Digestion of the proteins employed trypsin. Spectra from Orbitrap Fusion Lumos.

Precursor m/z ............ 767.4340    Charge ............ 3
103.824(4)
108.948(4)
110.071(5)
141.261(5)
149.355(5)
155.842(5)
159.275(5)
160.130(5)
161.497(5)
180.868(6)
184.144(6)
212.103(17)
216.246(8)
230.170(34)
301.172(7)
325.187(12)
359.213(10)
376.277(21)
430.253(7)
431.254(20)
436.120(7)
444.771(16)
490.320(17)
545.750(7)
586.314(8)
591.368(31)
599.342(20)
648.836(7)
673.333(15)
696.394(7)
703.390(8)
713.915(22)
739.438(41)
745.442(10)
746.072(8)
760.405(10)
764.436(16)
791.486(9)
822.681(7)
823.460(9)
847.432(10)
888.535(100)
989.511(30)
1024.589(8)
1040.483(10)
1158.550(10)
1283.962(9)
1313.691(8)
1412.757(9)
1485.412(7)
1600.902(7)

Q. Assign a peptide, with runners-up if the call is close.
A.
  AASGTK(+229.16)EDPNLVPSITNK(+229.16): 99%

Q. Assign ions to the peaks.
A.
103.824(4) [none]
108.948(4) [none]
110.071(5) [none]
141.261(5) [none]
149.355(5) [none]
155.842(5) [none]
159.275(5) [none]
160.130(5) [none]
161.497(5) [none]
180.868(6) [none]
184.144(6) [none]
212.103(17) [b3-H2O]
216.246(8) [none]
230.170(34) [cleaved tag]
301.172(7) [none]
325.187(12) [int(PNL)]
359.213(10) [none]
376.277(21) [y1]
430.253(7) [none]
431.254(20) [none]
436.120(7) [none]
444.771(16) [y6(2+)]
490.320(17) [y2]
545.750(7) [none]
586.314(8) [none]
591.368(31) [y3]
599.342(20) [none]
648.836(7) [b11-NH3(2+)]
673.333(15) [none]
696.394(7) [none]
703.390(8) [none]
713.915(22) [y11(2+)]
739.438(41) [none]
745.442(10) [b6]
746.072(8) [none]
760.405(10) [none]
764.436(16) [none]
791.486(9) [y5]
822.681(7) [none]
823.460(9) [none]
847.432(10) [none]
888.535(100) [y6]
989.511(30) [b8]
1024.589(8) [none]
1040.483(10) [none]
1158.550(10) [none]
1283.962(9) [none]
1313.691(8) [b11]
1412.757(9) [b12]
1485.412(7) [none]
1600.902(7) [none]

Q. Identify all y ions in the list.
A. y1, y2, y3, y5, y6 and y11.

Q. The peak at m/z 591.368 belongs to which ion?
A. The m/z 591.368 peak is y3, meaning the last 3 residues (TNK), charge 1+.

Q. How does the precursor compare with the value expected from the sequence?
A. Calculated m/z: 767.4336; error: +0.5 ppm.

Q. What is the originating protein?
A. Cytochrome c oxidase subunit 5B, mitochondrial (COX5B, A0ABI7XDT4), residues 69 to 86.